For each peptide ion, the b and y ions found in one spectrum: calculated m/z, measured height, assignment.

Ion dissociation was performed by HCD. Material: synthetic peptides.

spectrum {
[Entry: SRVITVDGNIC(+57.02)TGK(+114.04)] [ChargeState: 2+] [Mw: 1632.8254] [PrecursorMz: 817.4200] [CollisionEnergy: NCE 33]
261.156   999 y1
318.177   859 y2
343.209   80 b3
419.225   519 y3
456.293   220 b4
557.341   150 b5
579.255   400 y4
656.409   160 b6
692.340   100 y5
771.436   789 b7
828.457   180 b8
942.500   759 b9
1055.584   649 b10
1215.615   330 b11
1316.663   230 b12
1373.684   260 b13
1390.699   160 y12
}

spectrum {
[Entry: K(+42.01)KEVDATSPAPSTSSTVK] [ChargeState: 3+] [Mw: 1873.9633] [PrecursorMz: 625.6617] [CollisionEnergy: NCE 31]
147.113   30 y1
299.208   30 b2
347.229   10 y3
357.195   20 b6^2
403.716   480 y8^2
407.719   30 b7^2
434.261   10 y4
439.235   50 y9^2
451.235   40 b8^2
487.761   150 y10^2
521.293   40 y5
527.319   30 b4
531.277   60 y11^2
622.341   70 y6
642.346   60 b5
709.373   120 y7
713.383   90 b6
806.425   999 y8
814.430   90 b7
877.463   140 y9
901.463   220 b8
974.515   410 y10
1061.547   40 y11
1069.552   70 b10
}

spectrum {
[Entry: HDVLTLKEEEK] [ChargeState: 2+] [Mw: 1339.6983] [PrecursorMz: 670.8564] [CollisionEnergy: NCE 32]
147.113   230 y1
253.093   999 b2
276.155   170 y2
352.162   440 b3
405.198   60 y3
465.246   180 b4
533.282   60 b9^2
534.241   130 y4
566.293   100 b5
597.804   100 b10^2
602.327   70 y10^2
679.377   110 b6
775.420   130 y6
807.472   50 b7
876.467   280 y7
989.551   320 y8
1065.557   80 b9
1088.620   410 y9
1194.600   70 b10
1203.647   370 y10
}

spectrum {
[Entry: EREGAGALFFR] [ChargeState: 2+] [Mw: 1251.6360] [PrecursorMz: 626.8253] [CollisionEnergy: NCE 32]
175.119   410 y1
286.151   100 b2
322.187   70 y2
336.159   10 b7^2
392.701   10 b8^2
415.194   60 b3
466.235   20 b9^2
469.256   100 y3
472.215   10 b4
543.252   20 b5
562.304   999 y10^2
582.340   80 y4
600.274   30 b6
653.377   60 y5
671.311   110 b7
710.398   240 y6
781.436   80 y7
784.395   230 b8
838.457   250 y8
931.463   210 b9
967.500   300 y9
1078.532   120 b10
}

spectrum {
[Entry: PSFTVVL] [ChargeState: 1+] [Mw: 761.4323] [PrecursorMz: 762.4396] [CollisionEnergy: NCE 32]
185.092   348 b2
231.170   58 y2
332.160   434 b3
433.208   999 b4
532.277   637 b5
631.345   232 b6
}

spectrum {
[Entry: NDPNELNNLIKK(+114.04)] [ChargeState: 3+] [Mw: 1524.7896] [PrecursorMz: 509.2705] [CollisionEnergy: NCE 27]
230.077   420 b2
261.156   150 y1
327.130   10 b3
389.251   220 y2
478.798   20 y7^2
502.335   390 y3
570.215   90 b5
600.341   50 y9^2
615.419   90 y4
648.867   999 y10^2
683.299   90 b6
706.381   150 y11^2
729.462   130 y5
797.342   40 b7
843.505   140 y6
911.385   60 b8
956.589   40 y7
1085.631   40 y8
1199.674   20 y9
}

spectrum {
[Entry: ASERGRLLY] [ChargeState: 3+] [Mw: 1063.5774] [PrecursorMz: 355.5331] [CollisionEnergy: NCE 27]
182.081   70 y1
329.175   90 b6^2
385.717   50 b7^2
389.240   40 y6^2
442.259   70 b8^2
453.761   160 y7^2
497.277   999 y8^2
621.372   10 y5
}

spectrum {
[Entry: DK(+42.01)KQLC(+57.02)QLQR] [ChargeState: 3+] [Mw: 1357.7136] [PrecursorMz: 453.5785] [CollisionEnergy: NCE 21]
175.119   80 y1
208.634   20 y3^2
271.650   20 b4^2
272.664   30 y4^2
286.140   200 b2
303.178   220 y2
328.192   90 b5^2
352.679   140 y5^2
408.208   190 b6^2
409.221   60 y6^2
414.235   30 b3
416.262   390 y3
472.237   150 b7^2
473.250   40 y7^2
528.779   200 b8^2
537.298   999 y8^2
542.293   150 b4
544.320   579 y4
622.351   50 y9^2
655.377   120 b5
704.351   250 y5
815.408   40 b6
817.435   40 y6
943.467   30 b7
945.493   20 y7
}

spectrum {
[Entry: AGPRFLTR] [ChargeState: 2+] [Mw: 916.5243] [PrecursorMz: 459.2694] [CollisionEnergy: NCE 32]
129.066   178 b2
175.119   999 y1
276.167   155 y2
321.690   24 b6^2
346.714   12 y5^2
372.214   48 b7^2
382.220   155 b4
389.251   202 y3
395.240   166 y6^2
423.751   166 y7^2
529.288   107 b5
536.319   678 y4
642.372   392 b6
743.420   440 b7
}

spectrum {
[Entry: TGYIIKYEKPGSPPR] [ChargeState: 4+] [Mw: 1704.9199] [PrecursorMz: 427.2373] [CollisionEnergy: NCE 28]
159.076   80 b2
175.119   20 y1
272.172   20 y2
305.669   290 y6^2
322.140   70 b3
344.182   10 y9^3
369.224   70 y3
369.716   50 y7^2
386.880   60 y10^3
424.575   90 y11^3
434.238   20 y8^2
435.224   50 b4
456.257   40 y4
462.270   190 y12^3
511.277   10 b14^3
513.278   80 y5
515.769   230 y9^2
516.624   380 y13^3
535.631   999 y14^3
548.308   20 b5
579.817   270 y10^2
610.331   270 y6
636.359   230 y11^2
692.901   70 y12^2
738.426   30 y7
867.468   30 y8
1030.532   20 y9
}

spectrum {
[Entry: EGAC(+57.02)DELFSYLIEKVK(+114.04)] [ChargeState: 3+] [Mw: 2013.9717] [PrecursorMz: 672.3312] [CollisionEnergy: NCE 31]
187.071   40 b2
258.108   10 b3
261.156   320 y1
360.224   260 y2
365.727   110 y5^2
418.139   30 b4
422.269   60 y6^2
488.319   360 y3
503.800   30 y7^2
533.166   50 b5
617.362   819 y4
620.850   10 y9^2
662.209   100 b6
730.446   999 y5
775.293   220 b7
799.427   10 y12^2
843.530   400 y6
922.361   80 b8
1006.593   90 y7
1009.393   90 b9
1093.625   100 y8
1172.456   50 b10
1240.694   30 y9
1285.541   20 b11
}

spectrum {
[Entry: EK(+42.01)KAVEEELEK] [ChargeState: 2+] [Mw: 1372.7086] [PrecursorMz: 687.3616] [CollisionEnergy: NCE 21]
147.113   230 y1
276.155   100 y2
300.155   569 b2
499.287   250 b4
518.282   120 y4
537.787   300 y9^2
549.787   70 b9^2
598.356   110 b5
614.309   70 b10^2
622.840   999 y10^2
647.325   190 y5
727.398   70 b6
776.367   390 y6
856.441   70 b7
875.436   310 y7
946.473   859 y8
1074.568   769 y9
1098.568   80 b9
1227.610   180 b10
}